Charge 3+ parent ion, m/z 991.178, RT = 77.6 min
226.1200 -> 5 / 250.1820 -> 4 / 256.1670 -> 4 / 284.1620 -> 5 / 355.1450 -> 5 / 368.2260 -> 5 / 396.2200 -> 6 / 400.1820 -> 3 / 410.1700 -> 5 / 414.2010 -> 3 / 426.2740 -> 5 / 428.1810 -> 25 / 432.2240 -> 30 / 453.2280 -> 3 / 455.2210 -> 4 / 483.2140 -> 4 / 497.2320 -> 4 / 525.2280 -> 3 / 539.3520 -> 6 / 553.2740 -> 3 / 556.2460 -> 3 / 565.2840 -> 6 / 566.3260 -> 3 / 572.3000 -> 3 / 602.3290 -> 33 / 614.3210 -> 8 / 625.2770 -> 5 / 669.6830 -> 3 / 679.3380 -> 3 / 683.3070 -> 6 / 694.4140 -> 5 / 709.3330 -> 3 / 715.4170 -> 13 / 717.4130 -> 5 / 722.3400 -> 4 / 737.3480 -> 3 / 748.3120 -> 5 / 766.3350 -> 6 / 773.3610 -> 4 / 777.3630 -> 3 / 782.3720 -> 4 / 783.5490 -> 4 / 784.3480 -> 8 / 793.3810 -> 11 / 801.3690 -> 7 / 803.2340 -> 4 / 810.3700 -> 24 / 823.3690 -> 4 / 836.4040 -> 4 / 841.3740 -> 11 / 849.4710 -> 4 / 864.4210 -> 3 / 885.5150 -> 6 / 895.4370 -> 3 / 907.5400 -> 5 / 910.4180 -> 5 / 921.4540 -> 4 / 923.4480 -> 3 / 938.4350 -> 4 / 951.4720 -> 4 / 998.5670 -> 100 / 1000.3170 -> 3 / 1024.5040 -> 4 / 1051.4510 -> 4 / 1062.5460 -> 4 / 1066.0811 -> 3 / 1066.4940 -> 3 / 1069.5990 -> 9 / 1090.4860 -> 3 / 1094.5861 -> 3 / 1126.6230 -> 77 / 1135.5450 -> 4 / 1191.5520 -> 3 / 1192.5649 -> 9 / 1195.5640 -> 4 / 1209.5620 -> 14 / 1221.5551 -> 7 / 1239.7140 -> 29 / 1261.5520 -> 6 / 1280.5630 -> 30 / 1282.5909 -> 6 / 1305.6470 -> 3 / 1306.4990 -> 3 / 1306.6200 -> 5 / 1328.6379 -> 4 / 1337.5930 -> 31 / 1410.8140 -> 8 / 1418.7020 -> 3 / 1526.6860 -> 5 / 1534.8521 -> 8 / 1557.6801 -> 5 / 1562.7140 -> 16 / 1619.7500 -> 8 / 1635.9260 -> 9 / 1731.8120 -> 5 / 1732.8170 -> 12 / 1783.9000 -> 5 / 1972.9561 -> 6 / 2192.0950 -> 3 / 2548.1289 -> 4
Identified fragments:
432.2240 y4
602.3290 y6
715.4170 y7
885.5150 y9
998.5670 y10
1069.5990 y11
1126.6230 y12
1239.7140 y13
1066.0811 y23^2
1094.5861 y24^2
428.1810 b5
525.2280 b6
683.3070 b8
784.3480 b9
841.3740 b10
938.4350 b11
1051.4510 b12
1209.5620 b14
1280.5630 b15
1337.5930 b16
1562.7140 b18
1619.7500 b19
1732.8170 b20
410.1700 b5-H2O
766.3350 b9-H2O
823.3690 b10-H2O
1090.4860 b13-H2O
400.1820 a5
226.1200 internal-PQ
284.1620 internal-P(+15.99)GI
414.2010 internal-PGTTG
Top hit: GPSGEPGTTGPP(+15.99)GTAGPQGLLGAP(+15.99)GILGLP(+15.99)GSR, probability 65% / PGSGEPGTTGPP(+15.99)GTAGPQGLLGAP(+15.99)GILGLP(+15.99)GSR, probability 5%
The order of two neighbouring residues is in doubt.

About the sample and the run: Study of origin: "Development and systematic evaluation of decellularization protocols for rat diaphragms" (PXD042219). The sample derives from Rattus norvegicus. The proteins had been digested by trypsin. The spectra were recorded on impact II.